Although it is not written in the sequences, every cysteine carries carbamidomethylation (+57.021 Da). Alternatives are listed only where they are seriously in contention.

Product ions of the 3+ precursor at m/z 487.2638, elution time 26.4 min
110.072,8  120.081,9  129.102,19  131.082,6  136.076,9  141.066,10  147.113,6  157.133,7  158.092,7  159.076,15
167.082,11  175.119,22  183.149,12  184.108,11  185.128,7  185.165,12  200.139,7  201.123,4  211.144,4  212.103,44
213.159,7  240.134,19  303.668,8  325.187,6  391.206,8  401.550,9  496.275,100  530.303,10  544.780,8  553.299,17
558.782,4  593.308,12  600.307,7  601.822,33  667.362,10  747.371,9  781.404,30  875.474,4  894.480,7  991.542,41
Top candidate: ASVPNPINHQQVR - very strong
Formula: C62H102N22O19 | Share of listed intensity explained: 77% | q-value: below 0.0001
Fragment ions:
110.072,8[imm. H]  120.081,9[unassigned]  129.102,19[unassigned]  131.082,6[a2]  136.076,9[unassigned]  141.066,10[b2-H2O]  147.113,6[unassigned]  157.133,7[unassigned]  158.092,7[y1-NH3]  159.076,15[b2]
167.082,11[unassigned]  175.119,22[y1]  183.149,12[int(PI-CO)]  184.108,11[int(PN-CO)]  185.128,7[unassigned]  185.165,12[unassigned]  200.139,7[unassigned]  201.123,4[unassigned]  211.144,4[int(PI)]  212.103,44[int(PN)]
213.159,7[unassigned]  240.134,19[b3-H2O]  303.668,8[unassigned]  325.187,6[int(NPI)]  391.206,8[y6^2+]  401.550,9[y10^3+]  496.275,100[y8^2+]  530.303,10[y4]  544.780,8[y9-NH3^2+]  553.299,17[y9^2+]
558.782,4[unassigned]  593.308,12[y10-NH3^2+]  600.307,7[unassigned]  601.822,33[y10^2+]  667.362,10[y5]  747.371,9[unassigned]  781.404,30[y6]  875.474,4[unassigned]  894.480,7[y7]  991.542,41[y8]

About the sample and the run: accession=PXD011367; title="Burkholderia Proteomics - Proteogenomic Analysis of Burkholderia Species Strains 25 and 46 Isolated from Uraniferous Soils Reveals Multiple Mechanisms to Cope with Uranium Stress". Derived from Burkholderia sp. H5.7(2011). Cell pellets lysed in SDS buffer with freeze-thaw and bead beating; SDS-PAGE lanes cut into four sections, in-gel trypsin digestion; nanoLC C18 60 min gradient, Q Exactive HF data-dependent MS/MS; three technical replicates. Recorded for this sample: strain: SRS-46; genome: SAMN08567954; material: cells; treatment: uranyl nitrate; dose: 1000 µM uranium; time: 1 day; medium: 4 M medium with 0.04% yeast extract. Digested with trypsin.